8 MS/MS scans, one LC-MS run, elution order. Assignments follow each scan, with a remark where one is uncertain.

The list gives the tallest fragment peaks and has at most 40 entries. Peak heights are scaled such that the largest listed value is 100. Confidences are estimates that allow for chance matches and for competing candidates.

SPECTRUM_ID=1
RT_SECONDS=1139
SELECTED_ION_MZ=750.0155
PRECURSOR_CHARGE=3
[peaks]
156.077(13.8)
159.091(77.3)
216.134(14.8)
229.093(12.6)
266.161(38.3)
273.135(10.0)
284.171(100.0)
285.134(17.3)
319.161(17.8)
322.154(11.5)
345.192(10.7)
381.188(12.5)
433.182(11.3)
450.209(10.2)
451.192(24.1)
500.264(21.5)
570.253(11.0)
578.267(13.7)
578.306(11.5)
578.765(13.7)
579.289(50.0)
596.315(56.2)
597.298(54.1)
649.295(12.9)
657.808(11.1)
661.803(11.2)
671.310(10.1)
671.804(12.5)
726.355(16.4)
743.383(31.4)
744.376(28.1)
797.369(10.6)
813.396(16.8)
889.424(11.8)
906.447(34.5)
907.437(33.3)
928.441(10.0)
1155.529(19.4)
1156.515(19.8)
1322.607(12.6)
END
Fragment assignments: 284.171 (y2+ +HK), 596.315 (y5+ +PTN), 743.383 (y6+ +F), 906.447 (y7+ +Y), 216.134 (b2+ +SK), 500.264 (b4+ +FH), 813.396 (b8+), 1156.515 (b11+ +N[Deamidated]NN), 578.765 (b11++), 671.804 (b12++ +W), 266.161 (y2-H2O+), 381.188 (y3-NH3+), 578.306 (y5-H2O+), 579.289 (y5-NH3+), 726.355 (y6-NH3+), 889.424 (y7-NH3+), 345.192 (b3-H2O+), 570.253 (b11-NH3++), 229.093 (int NN), 285.134 (int FH), 450.209 (int PTNH), 159.091 (immonium W)
Sequence: SKFHGNAAN[Deamidated]NNWYFPTNHK
Confidence: low, 45%
Runners-up: SKFHGNAANNN[Deamidated]WYFPTNHK - very low, 20%; SKFHGNAANN[Deamidated]NWYFPTNHK - very low, 10%; SKFHGN[Deamidated]AANNNWYFPTNHK - very low, 5%
Localization is not certain.

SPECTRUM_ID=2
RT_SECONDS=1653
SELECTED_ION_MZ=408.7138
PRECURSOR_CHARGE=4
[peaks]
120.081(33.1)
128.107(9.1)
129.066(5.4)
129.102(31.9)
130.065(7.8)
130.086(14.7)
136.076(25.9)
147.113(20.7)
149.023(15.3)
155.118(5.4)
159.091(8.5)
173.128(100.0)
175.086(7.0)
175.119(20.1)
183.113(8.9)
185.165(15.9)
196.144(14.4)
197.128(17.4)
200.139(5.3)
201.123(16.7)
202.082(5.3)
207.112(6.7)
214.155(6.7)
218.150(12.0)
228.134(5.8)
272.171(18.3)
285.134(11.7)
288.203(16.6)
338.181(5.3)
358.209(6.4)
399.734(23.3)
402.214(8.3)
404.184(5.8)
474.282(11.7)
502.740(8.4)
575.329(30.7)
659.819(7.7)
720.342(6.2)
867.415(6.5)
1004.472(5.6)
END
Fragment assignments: 147.113 (y1+ +K), 218.150 (y2+ +A), 720.342 (y5+ +HYW[Oxidation]), 867.415 (y6+ +F), 1004.472 (y7+ +H), 502.740 (y7++), 659.819 (y10++ +NSI), 201.123 (b2+ +TV), 129.102 (y1-H2O+), 130.086 (y1-NH3+), 200.139 (y2-H2O+), 402.214 (y3-H2O+), 183.113 (b2-H2O+), 173.128 (a2+), 202.082 (int NS), 228.134 (int IN), 285.134 (int HF), 338.181 (int SIH), 120.081 (immonium F), 136.076 (immonium Y), 159.091 (immonium W)
Sequence: TVINSIHFHYW[Oxidation]AK
Confidence: moderate, 75%

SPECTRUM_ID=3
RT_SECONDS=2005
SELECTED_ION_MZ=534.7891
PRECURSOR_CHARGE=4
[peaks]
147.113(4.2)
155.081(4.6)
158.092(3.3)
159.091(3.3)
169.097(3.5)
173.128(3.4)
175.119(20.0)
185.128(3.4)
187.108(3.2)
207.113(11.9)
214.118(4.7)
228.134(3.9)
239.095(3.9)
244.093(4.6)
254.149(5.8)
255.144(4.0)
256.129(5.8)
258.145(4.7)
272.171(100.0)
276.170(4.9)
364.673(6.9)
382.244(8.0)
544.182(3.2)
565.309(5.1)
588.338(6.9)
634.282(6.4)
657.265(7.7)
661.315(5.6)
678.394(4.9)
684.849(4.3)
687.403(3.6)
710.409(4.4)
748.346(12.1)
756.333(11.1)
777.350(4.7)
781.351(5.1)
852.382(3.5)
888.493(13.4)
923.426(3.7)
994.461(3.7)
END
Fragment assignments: 147.113 (y1+ +K), 661.315 (y6+), 748.346 (y7+ +S), 258.145 (y2-NH3+), 255.144 (b2-H2O+), 256.129 (b2-NH3+)
Sequence: [Carbamidomethyl]-SKIFDFVKPGVISGDDVQK
Confidence: very low, 35%

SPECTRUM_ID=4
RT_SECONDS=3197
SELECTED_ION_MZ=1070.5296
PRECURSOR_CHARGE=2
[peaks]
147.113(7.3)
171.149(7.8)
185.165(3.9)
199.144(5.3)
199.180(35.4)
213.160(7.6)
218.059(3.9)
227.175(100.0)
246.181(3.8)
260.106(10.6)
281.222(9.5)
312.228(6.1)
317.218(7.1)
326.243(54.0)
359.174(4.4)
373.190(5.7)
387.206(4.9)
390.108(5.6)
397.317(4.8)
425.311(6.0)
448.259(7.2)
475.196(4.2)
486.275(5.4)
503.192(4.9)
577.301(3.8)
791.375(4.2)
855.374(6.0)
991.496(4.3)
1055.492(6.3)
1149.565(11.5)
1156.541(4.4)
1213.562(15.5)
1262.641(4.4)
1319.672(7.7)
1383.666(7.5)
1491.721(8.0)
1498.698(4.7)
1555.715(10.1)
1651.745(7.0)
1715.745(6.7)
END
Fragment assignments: 147.113 (y1+ +K), 246.181 (y2+ +V), 317.218 (y3+ +A), 448.259 (y4+ +M), 577.301 (y5+ +E), 855.374 (y7+ +MM[Oxidation]), 1055.492 (y9+ +SL), 1156.541 (y10+ +T), 1213.562 (y11+ +G), 1383.666 (y13+ +GL), 1498.698 (y14+ +N[Deamidated]), 1555.715 (y15+ +G), 1715.745 (y16+ +C[Carbamidomethyl]), 227.175 (b2+ +IL), 326.243 (b3+ +V), 425.311 (b4+ +V), 791.375 (y7-CH4SO+), 991.496 (y9-CH4SO+), 1149.565 (y11-CH4SO+), 1262.641 (y12-CH4SO+), 1319.672 (y13-CH4SO+), 1491.721 (y15-CH4SO+), 1651.745 (y16-CH4SO+), 199.180 (a2+), 397.317 (a4+), 171.149 (int VV-CO), 185.165 (int LV-CO), 199.144 (int VV), 213.160 (int LV), 218.059 (int C[Carbamidomethyl]G), 260.106 (int VC[Carbamidomethyl]), 312.228 (int LVV), 359.174 (int VVC[Carbamidomethyl]), 390.108 (int C[Carbamidomethyl]GN[Deamidated]G)
Sequence: ILVVC[Carbamidomethyl]GN[Deamidated]GLGTSLMM[Oxidation]EMAVK
Confidence: low, 50%
Runners-up: ILVVC[Carbamidomethyl]GN[Deamidated]GLGTSLM[Oxidation]MEMAVK - low, 50%
Localization is not certain.

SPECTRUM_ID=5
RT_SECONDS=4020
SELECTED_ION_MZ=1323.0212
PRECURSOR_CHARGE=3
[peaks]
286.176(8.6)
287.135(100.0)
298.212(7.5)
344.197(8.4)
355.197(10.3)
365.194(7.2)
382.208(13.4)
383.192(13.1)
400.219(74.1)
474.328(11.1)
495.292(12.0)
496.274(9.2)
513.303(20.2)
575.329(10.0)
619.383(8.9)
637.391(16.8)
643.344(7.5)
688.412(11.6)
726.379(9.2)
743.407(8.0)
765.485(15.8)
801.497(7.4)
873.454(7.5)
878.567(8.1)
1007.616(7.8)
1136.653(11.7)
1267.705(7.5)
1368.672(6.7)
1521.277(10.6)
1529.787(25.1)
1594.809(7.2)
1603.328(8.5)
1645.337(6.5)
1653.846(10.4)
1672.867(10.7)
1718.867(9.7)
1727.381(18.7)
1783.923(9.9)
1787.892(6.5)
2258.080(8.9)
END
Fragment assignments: 474.328 (y4+), 637.391 (y5+ +Y), 765.485 (y6+ +K), 878.567 (y7+ +I), 1007.616 (y8+ +E), 1136.653 (y9+ +E), 1267.705 (y10+ +M), 1672.867 (y13+ +QNY), 1787.892 (y14+ +D), 2258.080 (y18+), 1529.787 (y25++), 1603.328 (y26++ +F), 1653.846 (y27++ +T), 1727.381 (y28++ +F), 1783.923 (y29++ +L), 287.135 (b3+ +NTA), 400.219 (b4+ +L), 513.303 (b5+ +L), 619.383 (y5-H2O+), 1521.277 (y25-NH3++), 1594.809 (y26-NH3++), 1645.337 (y27-NH3++), 1718.867 (y28-NH3++), 382.208 (b4-H2O+), 383.192 (b4-NH3+), 495.292 (b5-H2O+), 496.274 (b5-NH3+), 643.344 (b6-NH3+), 743.407 (b7-H2O+), 286.176 (int TAL), 298.212 (int ALL), 365.194 (int INH), 575.329 (int PLINH), 688.412 (int PLINHL)
Sequence: NTALLFTFPLINHLINNNQDQNYMEEIKYTLLK with an M+1 precursor
Confidence: very high, 99%
PTMs: none
Calculated mass: 3965.0397 Da

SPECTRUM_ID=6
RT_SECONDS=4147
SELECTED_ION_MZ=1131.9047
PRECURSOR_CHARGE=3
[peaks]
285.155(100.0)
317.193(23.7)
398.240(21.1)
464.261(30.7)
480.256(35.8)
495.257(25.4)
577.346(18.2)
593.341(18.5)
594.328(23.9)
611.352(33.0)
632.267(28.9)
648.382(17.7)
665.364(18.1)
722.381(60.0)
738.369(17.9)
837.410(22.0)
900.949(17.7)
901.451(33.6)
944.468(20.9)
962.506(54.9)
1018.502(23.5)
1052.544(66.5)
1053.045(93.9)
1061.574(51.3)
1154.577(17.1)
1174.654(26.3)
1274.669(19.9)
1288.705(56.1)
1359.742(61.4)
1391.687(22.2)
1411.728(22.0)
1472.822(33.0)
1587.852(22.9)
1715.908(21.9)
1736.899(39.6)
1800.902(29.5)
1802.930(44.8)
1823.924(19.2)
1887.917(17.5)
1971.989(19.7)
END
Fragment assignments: 480.256 (y4+), 593.341 (y5+ +I), 722.381 (y6+ +E), 837.410 (y7+ +D), 738.369 (y12++), 1800.902 (y15+ +PEV), 900.949 (y15++), 1887.917 (y16+ +S), 944.468 (y16++), 285.155 (b3+ +NIG), 398.240 (b4+ +L), 611.352 (b6+ +NV), 1274.669 (y11-CH4SO+), 1411.728 (y12-CH4SO+), 1736.899 (y15-CH4SO+), 1823.924 (y16-CH4SO+), 495.257 (b5-NH3+), 594.328 (b6-NH3+), 665.364 (b7-NH3+), 901.451 (y15++ 13C)
Sequence: NIGLNVAQFESALFSPEVHQM[Oxidation]LLDEIAFSR with an M+2 precursor
Confidence: moderate, 75%
Runners-up: NIGLNVAQ[Deamidated]FESALFSPEVHQM[Oxidation]LLDEIAFSR with an M+1 precursor - very low, 15%
A deamidated peptide is hard to tell from a heavier isotope of the unmodified one.

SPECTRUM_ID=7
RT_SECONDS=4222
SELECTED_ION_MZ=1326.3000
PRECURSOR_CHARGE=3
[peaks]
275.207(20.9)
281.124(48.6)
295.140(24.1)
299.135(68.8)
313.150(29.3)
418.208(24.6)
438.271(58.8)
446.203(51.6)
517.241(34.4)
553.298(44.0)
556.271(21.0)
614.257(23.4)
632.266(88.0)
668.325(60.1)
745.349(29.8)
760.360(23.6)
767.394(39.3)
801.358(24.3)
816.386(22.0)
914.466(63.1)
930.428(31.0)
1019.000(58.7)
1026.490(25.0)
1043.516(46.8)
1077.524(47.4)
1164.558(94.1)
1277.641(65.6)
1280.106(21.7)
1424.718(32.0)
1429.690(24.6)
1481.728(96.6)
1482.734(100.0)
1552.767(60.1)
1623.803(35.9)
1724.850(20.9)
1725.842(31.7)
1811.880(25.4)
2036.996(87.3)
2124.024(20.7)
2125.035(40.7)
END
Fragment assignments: 275.207 (y2+ +KK), 438.271 (y3+ +Y), 553.298 (y4+ +D), 668.325 (y5+ +D), 767.394 (y6+ +V), 914.466 (y7+ +F), 1077.524 (y8+ +Y), 1164.558 (y9+ +S), 1277.641 (y10+ +L), 1424.718 (y11+ +F), 1481.728 (y12+ +G), 1552.767 (y13+ +A), 1623.803 (y14+ +A), 1724.850 (y15+ +T), 1811.880 (y16+ +S), 2036.996 (y19+ +PGA), 1019.000 (y19++), 2124.024 (y20+ +S), 1280.106 (y25++), 801.358 (b7-H2O+), 281.124 (int PSN-H2O), 299.135 (int PSN), 313.150 (int SPGA), 446.203 (int PSNF), 517.241 (int PSNFA), 632.266 (int PSNFAD), 1482.734 (y12+ 13C), 1725.842 (y15+ 13C), 2125.035 (y20+ 13C)
Sequence: EMLPSNFADLANIGSGAYSPGASTAAGFLSYFVDDYKK with an M+2 precursor
Confidence: moderate, 75%
Runners-up: EMLPSNFADLAN[Deamidated]IGSGAYSPGASTAAGFLSYFVDDYKK with an M+1 precursor - very low, 15%
A deamidated peptide is hard to tell from a heavier isotope of the unmodified one.

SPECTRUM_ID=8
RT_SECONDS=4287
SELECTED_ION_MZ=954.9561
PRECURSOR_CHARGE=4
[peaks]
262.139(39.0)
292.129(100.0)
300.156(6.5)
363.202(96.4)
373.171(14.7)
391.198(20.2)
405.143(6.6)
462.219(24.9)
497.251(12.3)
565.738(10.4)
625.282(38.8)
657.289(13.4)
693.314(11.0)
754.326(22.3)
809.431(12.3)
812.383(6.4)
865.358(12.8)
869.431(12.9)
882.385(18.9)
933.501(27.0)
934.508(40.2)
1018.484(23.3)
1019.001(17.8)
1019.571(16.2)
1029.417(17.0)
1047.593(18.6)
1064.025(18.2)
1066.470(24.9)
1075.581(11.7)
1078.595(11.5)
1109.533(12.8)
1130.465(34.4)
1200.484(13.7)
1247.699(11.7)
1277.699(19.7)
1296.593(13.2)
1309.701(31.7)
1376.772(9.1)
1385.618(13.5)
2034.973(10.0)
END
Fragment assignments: 262.139 (y2+ +DK), 462.219 (y4+ +AE), 625.282 (y5+ +Y), 754.326 (y6+ +E), 882.385 (y7+ +Q), 1029.417 (y8+ +M[Oxidation]), 1130.465 (y9+ +T), 565.738 (y9++), 292.129 (b3+ +YAG), 391.198 (b4+ +V), 373.171 (y3-H2O+), 865.358 (y7-NH3+), 1066.470 (y9-CH4SO+), 869.431 (b8-H2O+), 363.202 (a4+), 300.156 (int LAD), 405.143 (int M[Oxidation]QE), 497.251 (int PVWN)
Sequence: YAGVPVWNGLTDEFHPTQILADFLTM[Oxidation]QEYAEDK with an M+2 precursor
Confidence: moderate, 70%
Runners-up: YAGVPVWN[Deamidated]GLTDEFHPTQILADFLTM[Oxidation]QEYAEDK with an M+1 precursor - very low, 20%
A deamidated peptide is hard to tell from a heavier isotope of the unmodified one.

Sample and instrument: Material from Aliivibrio salmonicida LFI1238 was analysed. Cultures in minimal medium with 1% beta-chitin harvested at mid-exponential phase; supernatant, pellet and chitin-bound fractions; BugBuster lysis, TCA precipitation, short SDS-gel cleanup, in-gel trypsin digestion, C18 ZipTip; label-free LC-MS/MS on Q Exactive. Conditions of this sample: strain: LFI1238; medium: minimal medium with 1% beta-chitin as sole carbon source; time: mid-exponential phase. Cleaved with trypsin. Tandem mass spectra were obtained on Q Exactive by means of HCD fragmentation.